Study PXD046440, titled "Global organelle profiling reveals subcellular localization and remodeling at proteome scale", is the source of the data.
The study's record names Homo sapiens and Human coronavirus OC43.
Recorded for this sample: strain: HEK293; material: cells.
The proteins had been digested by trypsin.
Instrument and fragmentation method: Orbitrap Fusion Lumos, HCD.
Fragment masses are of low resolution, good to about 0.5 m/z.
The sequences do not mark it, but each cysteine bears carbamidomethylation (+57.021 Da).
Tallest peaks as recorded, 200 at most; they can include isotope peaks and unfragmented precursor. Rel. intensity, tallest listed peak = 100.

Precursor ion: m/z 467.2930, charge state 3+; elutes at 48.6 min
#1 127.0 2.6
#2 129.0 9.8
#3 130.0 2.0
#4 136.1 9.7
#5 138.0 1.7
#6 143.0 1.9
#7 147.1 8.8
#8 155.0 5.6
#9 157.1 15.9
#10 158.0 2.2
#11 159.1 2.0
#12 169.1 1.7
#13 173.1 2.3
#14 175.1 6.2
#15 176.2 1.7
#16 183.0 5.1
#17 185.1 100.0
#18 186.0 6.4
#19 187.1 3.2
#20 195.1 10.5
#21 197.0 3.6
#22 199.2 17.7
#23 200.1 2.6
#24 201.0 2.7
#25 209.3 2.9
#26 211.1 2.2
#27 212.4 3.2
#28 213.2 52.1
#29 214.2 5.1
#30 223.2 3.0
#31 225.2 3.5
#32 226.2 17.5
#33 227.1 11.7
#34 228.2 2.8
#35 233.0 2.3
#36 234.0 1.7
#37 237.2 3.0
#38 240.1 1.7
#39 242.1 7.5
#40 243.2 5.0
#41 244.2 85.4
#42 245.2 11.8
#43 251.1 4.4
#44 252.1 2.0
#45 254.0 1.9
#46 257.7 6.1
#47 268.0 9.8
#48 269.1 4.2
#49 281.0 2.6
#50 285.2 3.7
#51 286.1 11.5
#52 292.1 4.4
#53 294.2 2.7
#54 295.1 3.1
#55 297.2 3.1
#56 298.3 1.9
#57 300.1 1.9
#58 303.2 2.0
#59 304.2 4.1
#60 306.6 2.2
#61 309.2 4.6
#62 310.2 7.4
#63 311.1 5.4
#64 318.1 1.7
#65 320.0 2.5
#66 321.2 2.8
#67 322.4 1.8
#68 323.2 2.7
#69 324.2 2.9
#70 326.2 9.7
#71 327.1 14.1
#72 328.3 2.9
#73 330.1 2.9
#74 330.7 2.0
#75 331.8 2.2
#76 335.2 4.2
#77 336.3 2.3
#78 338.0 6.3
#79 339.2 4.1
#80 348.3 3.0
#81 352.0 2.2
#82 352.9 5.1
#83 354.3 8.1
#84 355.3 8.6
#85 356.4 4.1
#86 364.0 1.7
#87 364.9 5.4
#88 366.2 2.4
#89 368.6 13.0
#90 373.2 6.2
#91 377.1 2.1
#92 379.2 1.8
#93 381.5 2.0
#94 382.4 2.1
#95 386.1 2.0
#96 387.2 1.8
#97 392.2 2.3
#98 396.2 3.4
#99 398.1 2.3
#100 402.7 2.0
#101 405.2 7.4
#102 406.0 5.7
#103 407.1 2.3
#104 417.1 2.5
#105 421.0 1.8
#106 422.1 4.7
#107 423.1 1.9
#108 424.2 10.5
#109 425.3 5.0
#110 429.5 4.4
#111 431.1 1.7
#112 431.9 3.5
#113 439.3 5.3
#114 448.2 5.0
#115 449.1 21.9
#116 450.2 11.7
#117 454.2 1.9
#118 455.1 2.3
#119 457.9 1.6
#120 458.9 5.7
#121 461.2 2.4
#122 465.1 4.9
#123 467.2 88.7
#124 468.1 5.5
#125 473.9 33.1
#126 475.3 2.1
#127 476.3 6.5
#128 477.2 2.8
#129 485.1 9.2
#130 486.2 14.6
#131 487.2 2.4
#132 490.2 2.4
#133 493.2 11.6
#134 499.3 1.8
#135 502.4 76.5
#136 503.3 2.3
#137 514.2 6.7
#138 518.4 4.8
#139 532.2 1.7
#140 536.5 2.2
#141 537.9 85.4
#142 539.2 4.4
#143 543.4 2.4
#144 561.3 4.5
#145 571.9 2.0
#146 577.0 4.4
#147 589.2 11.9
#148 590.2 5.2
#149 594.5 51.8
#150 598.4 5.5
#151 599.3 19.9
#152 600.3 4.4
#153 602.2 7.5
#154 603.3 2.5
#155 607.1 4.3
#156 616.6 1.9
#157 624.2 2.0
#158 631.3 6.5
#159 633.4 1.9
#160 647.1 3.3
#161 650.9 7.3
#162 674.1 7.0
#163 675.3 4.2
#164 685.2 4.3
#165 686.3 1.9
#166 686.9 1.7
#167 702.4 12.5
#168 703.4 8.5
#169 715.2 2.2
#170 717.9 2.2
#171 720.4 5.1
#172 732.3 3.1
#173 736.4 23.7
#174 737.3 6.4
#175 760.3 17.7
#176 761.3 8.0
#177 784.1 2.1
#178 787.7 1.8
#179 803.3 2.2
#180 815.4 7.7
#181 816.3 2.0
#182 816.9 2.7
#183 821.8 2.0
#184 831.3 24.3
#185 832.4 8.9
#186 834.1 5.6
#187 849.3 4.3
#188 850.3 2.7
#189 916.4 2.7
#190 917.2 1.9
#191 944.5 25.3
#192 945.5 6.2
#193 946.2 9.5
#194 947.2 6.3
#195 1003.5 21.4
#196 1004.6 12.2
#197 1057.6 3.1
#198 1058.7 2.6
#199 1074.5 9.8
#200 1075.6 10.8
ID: VLLAGPLHILEPK (almost certain, 99%)
Modifications: none; Chemical formula: C67H114N16O16; Share of listed intensity explained: 42%; Protein: Tyrosine-protein phosphatase non-receptor type 21 (PTPN21, Q16825); Protein's organism: Homo sapiens; Neutral mass: 1398.857 Da
Peaks accounted for: a2+ 185.1, y10++ 537.9, y2+ 244.2, y9++ 502.4, b2+ 213.2, y11++ 594.5, y8++ 473.9, y6+ 736.4, y9+ 1003.5, y5+ 599.3, y4+ 486.2, y6++ 368.6, y9+ isotope 1004.6, y9-H2O++ 493.2, b2-H2O+ 195.1, y10+ 1074.5, y1-H2O+ 129.0, b3+ 326.2, y1+ 147.1, y6+ isotope 737.3, y3+ 373.2, y5+ isotope 600.3, y4+ isotope 487.2